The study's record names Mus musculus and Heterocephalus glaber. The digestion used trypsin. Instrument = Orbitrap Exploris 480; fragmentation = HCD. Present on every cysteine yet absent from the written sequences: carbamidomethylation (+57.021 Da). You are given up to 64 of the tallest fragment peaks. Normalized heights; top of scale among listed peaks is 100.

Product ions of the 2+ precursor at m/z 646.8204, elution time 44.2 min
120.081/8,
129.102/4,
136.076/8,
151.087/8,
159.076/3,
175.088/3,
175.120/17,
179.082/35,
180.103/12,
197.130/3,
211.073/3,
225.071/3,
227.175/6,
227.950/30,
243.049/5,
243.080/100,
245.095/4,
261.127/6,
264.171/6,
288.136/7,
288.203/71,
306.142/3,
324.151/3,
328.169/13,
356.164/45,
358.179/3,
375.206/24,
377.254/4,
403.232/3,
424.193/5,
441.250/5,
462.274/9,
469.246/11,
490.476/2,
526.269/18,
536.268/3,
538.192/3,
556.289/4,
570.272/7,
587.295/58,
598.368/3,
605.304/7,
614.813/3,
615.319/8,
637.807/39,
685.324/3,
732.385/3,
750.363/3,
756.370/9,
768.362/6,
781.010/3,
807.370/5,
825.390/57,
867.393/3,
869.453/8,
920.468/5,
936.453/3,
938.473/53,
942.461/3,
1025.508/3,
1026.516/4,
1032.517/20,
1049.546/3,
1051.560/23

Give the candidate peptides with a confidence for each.
IM[+15.9949]YLAEAYFR
Estimated confidence: 0.99

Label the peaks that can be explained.
* 120.081 = imm(F)
* 136.076 = imm(Y)
* 175.120 = y1+
* 197.130 = b2-CH4SO+
* 261.127 = b2+
* 424.193 = b3+
* 556.289 = y4+
* 756.370 = y6+
* 869.453 = y7+
* 1032.517 = y8+

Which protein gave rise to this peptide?
Sulfide:quinone oxidoreductase, mitochondrial (SQRDL, A0A0P6JXW3, Heterocephalus glaber), residues 208 to 217; number of other genes with the same peptide: 2.

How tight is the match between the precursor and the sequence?
That is an error of -0.7 ppm, since the calculated m/z is 646.8208.

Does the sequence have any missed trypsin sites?
Missed cleavages: none.